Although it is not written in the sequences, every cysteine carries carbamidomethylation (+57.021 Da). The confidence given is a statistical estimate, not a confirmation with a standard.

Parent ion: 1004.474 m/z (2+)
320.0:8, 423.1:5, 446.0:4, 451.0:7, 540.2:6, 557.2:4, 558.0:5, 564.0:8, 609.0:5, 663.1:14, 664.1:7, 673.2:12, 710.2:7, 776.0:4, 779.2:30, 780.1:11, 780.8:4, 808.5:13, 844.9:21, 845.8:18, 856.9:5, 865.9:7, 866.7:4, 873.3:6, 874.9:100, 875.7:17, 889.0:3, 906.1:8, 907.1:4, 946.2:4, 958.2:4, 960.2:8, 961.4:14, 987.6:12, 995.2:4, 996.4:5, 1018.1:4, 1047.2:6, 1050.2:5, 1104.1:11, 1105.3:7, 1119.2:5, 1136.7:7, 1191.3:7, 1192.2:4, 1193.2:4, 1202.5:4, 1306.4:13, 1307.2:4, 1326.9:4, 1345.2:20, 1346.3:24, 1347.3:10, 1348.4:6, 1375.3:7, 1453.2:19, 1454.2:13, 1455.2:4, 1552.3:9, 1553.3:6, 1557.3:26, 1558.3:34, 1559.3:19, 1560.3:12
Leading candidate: YGVMPDPETLEIVN[Deamidated]CAAK
P(correct): 0.95
PTMs: deamidation on N14
Chemical formula: C87H138N20O30S2
Calculated monoisotopic mass: 2006.9329 Da
Backbone bonds with an ion: 7 of 17
Measured neutral mass: 2006.933 Da
Order not fixed by the main ion series: Y1-V3, P5-D6, P7-E8, L10-E11, I12-V13, N14-K18
Annotation:
451.0	b(4)
564.0	y(5)
663.1	y(6) or b(6)
673.2	y(12)++
776.0	y(7)
779.2	y(14)++
844.9	y(15)++
889.0	b(8)
995.2	precursor-H2O++
1018.1	y(9)
1119.2	y(10)
1345.2	y(12) or b(12)
1557.3	y(14)

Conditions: Digestion protease: trypsin. Fragmentation was done with CID. Fragments were measured at unit resolution, so match them within 0.5 m/z.